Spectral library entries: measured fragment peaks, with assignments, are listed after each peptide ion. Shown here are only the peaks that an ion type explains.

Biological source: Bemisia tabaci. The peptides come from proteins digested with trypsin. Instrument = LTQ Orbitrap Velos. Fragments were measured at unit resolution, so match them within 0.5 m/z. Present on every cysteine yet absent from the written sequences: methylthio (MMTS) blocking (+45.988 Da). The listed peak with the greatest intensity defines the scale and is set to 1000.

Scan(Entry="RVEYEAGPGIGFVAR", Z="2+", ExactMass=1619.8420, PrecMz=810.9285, m_z=[649.3,660.3,677.3,678.3,748.3,788.4,873.4,944.4,945.5,959.3,1044.5,1072.4,1073.4,1074.4,1129.5,1236.4,1237.4,1276.4,1277.5,1365.5,1375.6,1464.4,1465.5], height=[205,296,865,249,263,228,417,1000,560,278,188,256,349,179,217,570,366,183,147,226,163,279,250], assignment=["a5","b5-NH3","b5","b5 M+1","b6","b7-NH3","y9","y10","y10 M+1","b9","a10","b10","y11","y11 M+1","b11","y12","y12 M+1","b12","b12 M+1","y13","b13","y14","y14 M+1"])
Confidence: near certain

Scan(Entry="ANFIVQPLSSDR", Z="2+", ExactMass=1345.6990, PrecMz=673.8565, m_z=[333.4,429.4,446.4,447.4,464.3,517.3,528.3,529.3,545.3,546.3,577.4,581.5,638.5,655.5,656.4,664.7,785.3,802.4,803.4,866.4,901.4,902.4,970.5,971.5,1014.4,1015.4,1161.5], height=[270,125,289,60,123,119,233,62,424,65,34,253,41,72,526,110,64,1000,263,43,978,252,54,35,232,70,66], assignment=["b3","b4-NH3","b4","b4 M+1","y4","a5","b5-NH3","b5-NH3 M+1","b5","b5 M+1","y5","y10++","y11++","b6-H2O","b6-NH3 or y6-H2O","precursor-H2O++","y7-NH3","y7","y7 M+1","b8-NH3","y8","y8 M+1","b9","b9 M+1","y9","y9 M+1","y10"])
Confidence: near certain

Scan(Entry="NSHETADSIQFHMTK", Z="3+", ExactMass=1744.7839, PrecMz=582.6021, m_z=[496.4,515.8,542.1,544.6,640.1,663.3,664.3,684.4,704.5,738.2,749.9,755.3,756.3,773.1,791.4,792.3,800.4,824.3,842.2], height=[530,1000,170,85,123,221,101,112,164,53,63,185,52,265,363,122,96,81,132], assignment=["y8++","y13+++","b10++","y14+++ or y9-H2O++","y11++ or b6","y5","y5 M+1","b12++","y12++","b7-NH3","b13++","b7","b7 M+1","y13++","y6","y6 M+1","b14++","b8-H2O","b8"])
Confidence: near certain

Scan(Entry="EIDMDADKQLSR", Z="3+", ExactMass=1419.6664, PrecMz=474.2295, m_z=[175.1,225.2,262.3,340.3,373.7,375.5,395.5,409.5,466.9,503.3,532.3,589.8,604.3], height=[121,100,292,83,324,302,315,279,1000,140,290,884,96], assignment=["y1","b2-H2O","y2","b3-H2O","y6++","y3","b7++","y7++","y8++","y4","y9++","y10++","b5"])
Confidence: near certain

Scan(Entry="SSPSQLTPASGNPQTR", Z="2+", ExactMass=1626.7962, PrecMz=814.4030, m_z=[501.3,502.4,582.3,600.3,615.4,672.3,683.3,701.3,727.6,759.4,760.5,805.2,927.4,928.4,1028.4,1029.5,1110.4,1127.4,1128.5,1141.4,1142.4], height=[139,43,66,53,37,70,161,150,801,110,39,149,1000,264,372,125,39,71,36,88,37], assignment=["y4","y4 M+1","b6-H2O","b6","y5","y6","b7-H2O","b7","y14++","y7","y7 M+1","precursor-H2O++","y9","y9 M+1","y10","y10 M+1","b12-NH3","b12","b12 M+1","y11","y11 M+1"])
Confidence: near certain